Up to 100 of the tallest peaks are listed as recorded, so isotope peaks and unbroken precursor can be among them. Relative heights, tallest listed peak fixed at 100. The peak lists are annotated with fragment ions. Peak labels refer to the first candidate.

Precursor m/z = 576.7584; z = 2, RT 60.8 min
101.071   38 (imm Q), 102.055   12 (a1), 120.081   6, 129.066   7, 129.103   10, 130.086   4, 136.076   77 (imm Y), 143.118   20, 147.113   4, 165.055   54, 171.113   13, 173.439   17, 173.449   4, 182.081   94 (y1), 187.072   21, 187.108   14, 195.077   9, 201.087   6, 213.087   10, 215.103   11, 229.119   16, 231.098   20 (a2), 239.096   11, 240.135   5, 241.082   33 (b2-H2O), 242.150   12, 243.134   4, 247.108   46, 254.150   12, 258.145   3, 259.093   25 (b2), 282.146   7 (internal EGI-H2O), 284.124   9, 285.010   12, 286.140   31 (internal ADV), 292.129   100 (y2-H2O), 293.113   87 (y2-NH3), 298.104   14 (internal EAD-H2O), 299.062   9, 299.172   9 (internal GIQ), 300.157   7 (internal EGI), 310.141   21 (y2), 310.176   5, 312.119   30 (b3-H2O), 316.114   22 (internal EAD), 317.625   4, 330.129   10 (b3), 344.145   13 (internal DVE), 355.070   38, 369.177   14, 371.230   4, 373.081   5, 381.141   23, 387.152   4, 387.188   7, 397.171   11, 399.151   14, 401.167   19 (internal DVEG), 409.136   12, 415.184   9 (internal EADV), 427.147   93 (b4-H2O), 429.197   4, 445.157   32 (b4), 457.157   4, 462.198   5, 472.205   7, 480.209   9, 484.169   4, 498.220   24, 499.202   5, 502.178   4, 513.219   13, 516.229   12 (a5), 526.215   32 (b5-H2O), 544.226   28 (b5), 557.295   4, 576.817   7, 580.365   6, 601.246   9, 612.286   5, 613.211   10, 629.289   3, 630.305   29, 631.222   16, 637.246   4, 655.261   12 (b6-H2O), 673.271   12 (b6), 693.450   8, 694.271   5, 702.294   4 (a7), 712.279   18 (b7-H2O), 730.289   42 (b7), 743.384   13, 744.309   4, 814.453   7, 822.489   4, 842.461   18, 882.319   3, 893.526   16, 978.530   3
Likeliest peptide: EEADVEGIQY (0.99)
Modified residues: none
Theoretical neutral mass: 1151.4982 Da
Precursor error: +3.5 ppm
Explained intensity: 56%
Backbone bonds with an ion: 8 of 9
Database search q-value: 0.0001
Source protein: Nucleoporin Nup37 (NUP37, Q8NFH4)
Precursor neutral mass: 1151.502 Da
Order not fixed by the main ion series: none

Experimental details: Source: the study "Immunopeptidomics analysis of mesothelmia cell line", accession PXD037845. The biological material was derived from Homo sapiens. The peptides went into the measurement without being digested by a protease. The instrument in this experiment was Orbitrap Fusion.